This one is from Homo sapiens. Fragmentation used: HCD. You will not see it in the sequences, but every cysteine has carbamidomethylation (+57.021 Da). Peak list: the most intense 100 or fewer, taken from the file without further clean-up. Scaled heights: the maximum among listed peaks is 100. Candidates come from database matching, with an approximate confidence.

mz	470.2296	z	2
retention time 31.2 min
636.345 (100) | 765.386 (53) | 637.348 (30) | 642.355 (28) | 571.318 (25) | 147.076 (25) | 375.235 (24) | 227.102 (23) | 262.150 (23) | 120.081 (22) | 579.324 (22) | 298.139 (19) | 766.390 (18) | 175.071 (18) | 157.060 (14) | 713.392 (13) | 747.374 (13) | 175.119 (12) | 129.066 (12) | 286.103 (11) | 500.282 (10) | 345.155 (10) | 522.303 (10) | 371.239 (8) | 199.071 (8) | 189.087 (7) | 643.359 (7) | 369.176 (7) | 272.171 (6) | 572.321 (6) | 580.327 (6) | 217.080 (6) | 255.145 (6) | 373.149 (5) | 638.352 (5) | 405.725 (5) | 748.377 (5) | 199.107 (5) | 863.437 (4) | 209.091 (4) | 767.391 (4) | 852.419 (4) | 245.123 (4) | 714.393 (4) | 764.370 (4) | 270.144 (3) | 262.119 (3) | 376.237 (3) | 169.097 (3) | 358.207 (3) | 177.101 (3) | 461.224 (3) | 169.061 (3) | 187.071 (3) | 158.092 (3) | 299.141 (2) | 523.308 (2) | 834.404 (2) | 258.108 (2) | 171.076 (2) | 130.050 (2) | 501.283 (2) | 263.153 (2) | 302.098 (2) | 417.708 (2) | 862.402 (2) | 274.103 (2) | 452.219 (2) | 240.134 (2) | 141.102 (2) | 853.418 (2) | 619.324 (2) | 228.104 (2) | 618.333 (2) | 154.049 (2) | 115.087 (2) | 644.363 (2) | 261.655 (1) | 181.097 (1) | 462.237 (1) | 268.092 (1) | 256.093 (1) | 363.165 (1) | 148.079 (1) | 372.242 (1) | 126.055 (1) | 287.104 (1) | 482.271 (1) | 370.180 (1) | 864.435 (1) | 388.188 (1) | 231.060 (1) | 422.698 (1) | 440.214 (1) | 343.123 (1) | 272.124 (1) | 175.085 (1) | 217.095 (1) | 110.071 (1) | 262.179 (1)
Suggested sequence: SSEGGFLSR
Conf.: 99%
Modified residues: none | Share of listed intensity explained: 64% | Backbone bonds with an ion: 8 of 8 | Observed mass: 938.445 Da
Fragment assignments:
| m/z | ion |
|---|---|
| 120.081 | imm. F |
| 147.076 | a2 |
| 148.079 | a2 isotope |
| 157.060 | b2-H2O |
| 158.092 | y1-NH3 |
| 169.061 | int. EG-H2O |
| 175.071 | b2 |
| 175.119 | y1 |
| 187.071 | int. EG |
| 189.087 | int. SE-CO |
| 199.071 | int. SE-H2O |
| 217.080 | int. SE |
| 245.123 | y2-NH3 |
| 256.093 | int. SEG-H2O |
| 261.655 | y4^2 |
| 262.119 | int. GGF |
| 262.150 | y2 |
| 263.153 | y2 isotope |
| 274.103 | int. SEG |
| 286.103 | b3-H2O |
| 287.104 | b3-H2O isotope |
| 343.123 | b4-H2O |
| 358.207 | y3-NH3 |
| 375.235 | y3 |
| 376.237 | y3 isotope |
| 417.708 | y8-H2O^2 |
| 461.224 | prec-H2O^2 |
| 522.303 | y4 |
| 523.308 | y4 isotope |
| 579.324 | y5 |
| 580.327 | y5 isotope |
| 618.333 | y6-H2O |
| 619.324 | y6-NH3 |
| 636.345 | y6 |
| 637.348 | y6 isotope |
| 638.352 | y6 2nd isotope |
| 747.374 | y7-H2O |
| 748.377 | y7-H2O isotope |
| 765.386 | y7 |
| 766.390 | y7 isotope |
| 767.391 | y7 2nd isotope |
| 834.404 | y8-H2O |
| 852.419 | y8 |
| 853.418 | y8 isotope |